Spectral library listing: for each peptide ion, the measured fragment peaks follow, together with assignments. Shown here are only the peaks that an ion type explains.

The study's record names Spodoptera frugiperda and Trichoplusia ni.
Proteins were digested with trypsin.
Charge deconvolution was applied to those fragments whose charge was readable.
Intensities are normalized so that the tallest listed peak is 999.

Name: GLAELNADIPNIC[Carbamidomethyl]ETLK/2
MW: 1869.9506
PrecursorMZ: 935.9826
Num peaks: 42
129.102 54 y1-H2O
130.086 45 y1-NH3
143.118 222 a2
147.113 81 y1
171.113 358 b2
173.092 46 int. AE-CO
186.087 135 int. NA
197.129 105 int. TL-H2O
201.087 400 int. AE
212.103 165 int. PN
215.139 41 int. TL
228.134 82 int. LN
242.150 370 b3
260.197 43 y2
300.155 54 int. ADI
301.114 82 int. NAD
314.171 147 int. LAE
325.187 174 int. IPN
343.198 121 a4
361.244 95 y3
371.193 246 b4
373.117 47 int. C[Carbamidomethyl]ET-H2O
391.128 66 int. C[Carbamidomethyl]ET
414.198 90 int. LNAD
440.212 48 int. DIPN
456.282 85 a5
484.277 45 b5
485.220 70 int. PNIC[Carbamidomethyl]
490.287 82 y4
581.293 89 b6-NH3
614.262 134 int. PNIC[Carbamidomethyl]E
650.318 308 y5
715.307 94 int. PNIC[Carbamidomethyl]ET
763.403 57 y6
877.443 67 y7
957.478 43 y8-NH3
974.497 999 y8
1087.581 196 y9
1202.608 179 y10
1273.645 125 y11
1387.689 122 y12
1500.772 43 y13
Assignment confidence: 0.99